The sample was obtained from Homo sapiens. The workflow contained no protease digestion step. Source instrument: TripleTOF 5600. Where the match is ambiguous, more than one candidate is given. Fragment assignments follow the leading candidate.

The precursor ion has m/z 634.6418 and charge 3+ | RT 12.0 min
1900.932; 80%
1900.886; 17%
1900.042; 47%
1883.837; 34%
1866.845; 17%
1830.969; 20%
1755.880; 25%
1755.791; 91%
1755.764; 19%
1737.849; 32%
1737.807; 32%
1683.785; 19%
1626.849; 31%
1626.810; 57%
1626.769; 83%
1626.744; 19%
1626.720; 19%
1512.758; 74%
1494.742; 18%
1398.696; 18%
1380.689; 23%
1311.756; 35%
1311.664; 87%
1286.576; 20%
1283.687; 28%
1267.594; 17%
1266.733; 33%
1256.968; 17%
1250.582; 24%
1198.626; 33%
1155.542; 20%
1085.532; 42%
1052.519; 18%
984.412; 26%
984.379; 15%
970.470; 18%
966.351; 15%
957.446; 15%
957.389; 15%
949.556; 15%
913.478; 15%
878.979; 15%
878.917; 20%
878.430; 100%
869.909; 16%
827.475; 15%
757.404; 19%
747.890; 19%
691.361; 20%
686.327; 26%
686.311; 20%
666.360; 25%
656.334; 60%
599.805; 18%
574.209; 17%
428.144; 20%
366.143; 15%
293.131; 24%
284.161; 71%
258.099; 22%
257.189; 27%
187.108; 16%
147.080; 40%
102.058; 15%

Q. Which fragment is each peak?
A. imm(E) = 102.06 | y1 = 147.08 | y2-H2O = 258.10 | y5-NH3 = 574.21 | b10 2+ = 599.81 | b11 2+ = 656.33 | b6 = 686.31 | b12-NH3 2+ = 691.36 | b13-H2O 2+ = 747.89 | b15-NH3 2+ = 869.91 | b15 2+ = 878.43 | y15-NH3 2+ = 878.92 | b8 = 970.47 | b9 = 1085.53 | b10 = 1198.63 | a11 = 1283.69 | b11 = 1311.66 | b12-H2O = 1380.69 | b12 = 1398.70 | b13-H2O = 1494.74 | b13 = 1512.76 | b14 = 1626.81 | b15-H2O = 1737.81 | b15 = 1755.79

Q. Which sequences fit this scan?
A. KPVMDDQRDLISNNEQ - 0.99

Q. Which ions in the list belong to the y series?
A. y1.